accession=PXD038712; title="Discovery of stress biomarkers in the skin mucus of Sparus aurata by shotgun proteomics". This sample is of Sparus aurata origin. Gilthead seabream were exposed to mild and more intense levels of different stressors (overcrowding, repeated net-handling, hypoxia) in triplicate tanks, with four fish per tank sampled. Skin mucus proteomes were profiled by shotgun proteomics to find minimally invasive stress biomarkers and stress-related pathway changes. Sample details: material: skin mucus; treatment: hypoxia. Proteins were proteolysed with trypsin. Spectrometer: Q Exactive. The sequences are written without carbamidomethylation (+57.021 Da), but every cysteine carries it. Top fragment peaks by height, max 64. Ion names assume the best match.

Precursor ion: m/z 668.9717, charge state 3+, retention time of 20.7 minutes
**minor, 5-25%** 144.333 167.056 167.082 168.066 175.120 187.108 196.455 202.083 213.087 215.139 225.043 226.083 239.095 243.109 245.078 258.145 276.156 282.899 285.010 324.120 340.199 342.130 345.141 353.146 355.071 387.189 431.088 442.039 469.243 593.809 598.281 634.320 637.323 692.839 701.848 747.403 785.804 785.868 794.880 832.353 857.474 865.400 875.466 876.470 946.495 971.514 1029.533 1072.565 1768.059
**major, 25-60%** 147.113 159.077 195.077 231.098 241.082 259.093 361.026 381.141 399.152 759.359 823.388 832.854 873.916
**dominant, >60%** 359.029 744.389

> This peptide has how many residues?
A total of 18 residues.

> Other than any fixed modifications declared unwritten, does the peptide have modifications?
No, there is none to report.

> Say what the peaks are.
y1 +K 147.113
y2 +E 276.156
y6 744.389
y7 +L 857.474
y8 +N 971.514
y9 +T 1072.565
y10++ +N 593.809
y11++ +S 637.323
y12++ +E 701.848
y13++ +D 759.359
y14++ +A 794.880
y15++ +G 823.388
y16++ +T 873.916
b2 +EE 259.093
y2-H2O 258.145
y3-H2O 387.189
y12-H2O++ 692.839
y14-H2O++ 785.868
y16-NH3++ 865.400
b2-H2O 241.082
b3-H2O 342.130
b4-H2O 399.152
a2 231.098
internal TG 159.077
internal SN 202.083
internal DE 245.078
internal PNK 340.199
internal TGAD 345.141
internal PNKE 469.243
internal PNKEE 598.281

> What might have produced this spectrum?
1) EETGADESNTNLPNKEEK, probability 99%

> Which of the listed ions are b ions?
b2.

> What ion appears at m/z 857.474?
m/z 857.474 represents y7, namely the last 7 residues (LPNKEEK), charge 1+.